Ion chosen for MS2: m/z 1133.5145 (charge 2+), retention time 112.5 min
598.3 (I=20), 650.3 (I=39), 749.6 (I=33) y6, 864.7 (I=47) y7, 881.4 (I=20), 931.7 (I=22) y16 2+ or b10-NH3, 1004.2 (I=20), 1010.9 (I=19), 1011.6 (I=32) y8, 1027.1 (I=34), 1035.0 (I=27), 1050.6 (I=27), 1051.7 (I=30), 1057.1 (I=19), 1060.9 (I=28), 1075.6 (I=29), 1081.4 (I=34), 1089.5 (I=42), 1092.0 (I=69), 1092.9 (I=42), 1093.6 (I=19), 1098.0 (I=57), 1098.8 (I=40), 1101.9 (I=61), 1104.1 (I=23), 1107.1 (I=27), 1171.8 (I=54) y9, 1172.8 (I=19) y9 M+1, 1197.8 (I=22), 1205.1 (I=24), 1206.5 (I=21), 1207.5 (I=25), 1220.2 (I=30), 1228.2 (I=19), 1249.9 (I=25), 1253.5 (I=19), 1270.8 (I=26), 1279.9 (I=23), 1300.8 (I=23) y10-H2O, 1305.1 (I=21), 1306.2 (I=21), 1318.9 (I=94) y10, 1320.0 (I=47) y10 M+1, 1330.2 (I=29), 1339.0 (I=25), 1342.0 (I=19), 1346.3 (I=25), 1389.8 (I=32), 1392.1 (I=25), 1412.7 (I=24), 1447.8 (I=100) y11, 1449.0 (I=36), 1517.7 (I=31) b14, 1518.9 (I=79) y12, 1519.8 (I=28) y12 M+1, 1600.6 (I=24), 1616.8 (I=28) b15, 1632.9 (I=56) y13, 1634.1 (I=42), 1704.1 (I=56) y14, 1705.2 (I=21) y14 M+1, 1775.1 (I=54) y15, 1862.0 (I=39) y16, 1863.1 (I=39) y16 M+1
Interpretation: M[Oxidation]GSISAANAEFC[Carbamidomethyl]FDVFNELK, 99%
Modified residues: oxidation on M1 and carbamidomethylation on C12
Formula: C99H148N24O33S2
Calculated monoisotopic mass: 2265.0082 Da
Bond coverage: 12 of 19
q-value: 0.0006
Protein match: Ovalbumin-related protein X (SERPINB14C) (OVALX, A0A8V0YAS0)
Position in protein: 55-74
Taxon: Gallus gallus
Neutral mass: 2265.014 Da

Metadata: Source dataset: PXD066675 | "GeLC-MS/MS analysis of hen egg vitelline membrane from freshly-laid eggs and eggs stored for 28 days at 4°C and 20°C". The sample analysed here came from Gallus gallus. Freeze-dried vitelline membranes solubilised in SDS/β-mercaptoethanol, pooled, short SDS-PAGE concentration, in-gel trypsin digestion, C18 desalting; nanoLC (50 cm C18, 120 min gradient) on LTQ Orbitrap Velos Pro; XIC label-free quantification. Experimental condition: strain: Lohmann Tradition laying hens; material: egg vitelline membrane; time: 28 days storage; treatment: storage at 20 °C. The proteins were cleaved with trypsin. The peptides were measured on LTQ Orbitrap Velos. Expect fragment mass errors of up to 0.5 m/z.